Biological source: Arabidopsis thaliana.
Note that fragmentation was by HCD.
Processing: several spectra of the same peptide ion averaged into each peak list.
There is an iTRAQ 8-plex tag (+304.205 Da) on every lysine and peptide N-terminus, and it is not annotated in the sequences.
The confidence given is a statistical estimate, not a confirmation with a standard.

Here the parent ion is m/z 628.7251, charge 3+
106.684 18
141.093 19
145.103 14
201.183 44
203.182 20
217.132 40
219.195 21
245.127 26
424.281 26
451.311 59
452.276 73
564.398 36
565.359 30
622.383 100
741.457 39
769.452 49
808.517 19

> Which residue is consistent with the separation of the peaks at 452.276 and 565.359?
The interval measures 113.083 and matches leucine or isoleucine (L/I), residue mass 113.084.

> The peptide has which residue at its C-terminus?
Lysine, i.e. K.

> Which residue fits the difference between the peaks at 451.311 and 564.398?
That is a gap of 113.087, so it matches leucine or isoleucine (L/I) (residue mass 113.084).

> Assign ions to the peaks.
451.311 -> y1, 564.398 -> y2, 808.517 -> y4, 452.276 -> b1, 565.359 -> b2, 622.383 -> b3, 769.452 -> b4, 424.281 -> a1, 741.457 -> a4, 217.132 -> int. FP-CO, 245.127 -> int. FP

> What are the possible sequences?
* FLGFPLPPFLK	0.99

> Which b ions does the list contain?
b1, b2, b3 and b4.

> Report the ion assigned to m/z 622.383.
The annotation at m/z 622.383 is b3, which stands for the first 3 residues (FLG), charge 1+.

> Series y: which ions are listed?
y1, y2 and y4.